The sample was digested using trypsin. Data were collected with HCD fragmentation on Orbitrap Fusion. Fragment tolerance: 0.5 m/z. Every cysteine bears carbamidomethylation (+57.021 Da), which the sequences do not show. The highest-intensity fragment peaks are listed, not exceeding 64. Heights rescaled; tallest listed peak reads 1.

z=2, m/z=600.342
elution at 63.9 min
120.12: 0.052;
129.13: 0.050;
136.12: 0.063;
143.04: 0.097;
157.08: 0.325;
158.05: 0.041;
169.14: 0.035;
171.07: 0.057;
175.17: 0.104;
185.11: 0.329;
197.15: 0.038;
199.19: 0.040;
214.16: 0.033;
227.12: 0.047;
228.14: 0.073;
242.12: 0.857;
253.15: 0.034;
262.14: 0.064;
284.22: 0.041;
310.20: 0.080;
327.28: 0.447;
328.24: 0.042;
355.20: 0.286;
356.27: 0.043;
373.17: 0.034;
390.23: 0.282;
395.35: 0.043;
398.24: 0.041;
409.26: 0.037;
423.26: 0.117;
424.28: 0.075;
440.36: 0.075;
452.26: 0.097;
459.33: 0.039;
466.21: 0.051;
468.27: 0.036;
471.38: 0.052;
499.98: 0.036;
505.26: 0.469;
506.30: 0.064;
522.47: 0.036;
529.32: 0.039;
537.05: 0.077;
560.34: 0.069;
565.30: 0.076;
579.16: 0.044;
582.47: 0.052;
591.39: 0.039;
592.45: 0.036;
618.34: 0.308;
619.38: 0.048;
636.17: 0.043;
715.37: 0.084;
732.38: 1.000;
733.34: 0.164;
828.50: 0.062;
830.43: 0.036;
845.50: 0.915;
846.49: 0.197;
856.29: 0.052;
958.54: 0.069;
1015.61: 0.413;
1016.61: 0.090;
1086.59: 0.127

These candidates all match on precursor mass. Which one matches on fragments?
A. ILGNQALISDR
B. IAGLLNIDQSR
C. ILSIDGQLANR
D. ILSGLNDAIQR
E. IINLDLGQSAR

Candidate B.

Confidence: confident
Annotation:
157.08 → a2+ or y1-H2O+
175.17 → y1+
185.11 → b2+
214.16 → a3+
242.12 → b3+
262.14 → y2+
327.28 → a4+
355.20 → b4+
356.27 → b4+ M+1
373.17 → y3-NH3+
390.23 → y3+
423.26 → y7++
440.36 → a5+
468.27 → b5+
505.26 → y4+
506.30 → y4+ M+1
565.30 → b6-NH3+
582.47 → b6+
591.39 → precursor-H2O++
618.34 → y5+
619.38 → y5+ M+1
715.37 → y6-NH3+
732.38 → y6+
733.34 → y6+ M+1
828.50 → y7-NH3+
845.50 → y7+
846.49 → y7+ M+1
958.54 → y8+
1015.61 → y9+
1016.61 → y9+ M+1
1086.59 → y10+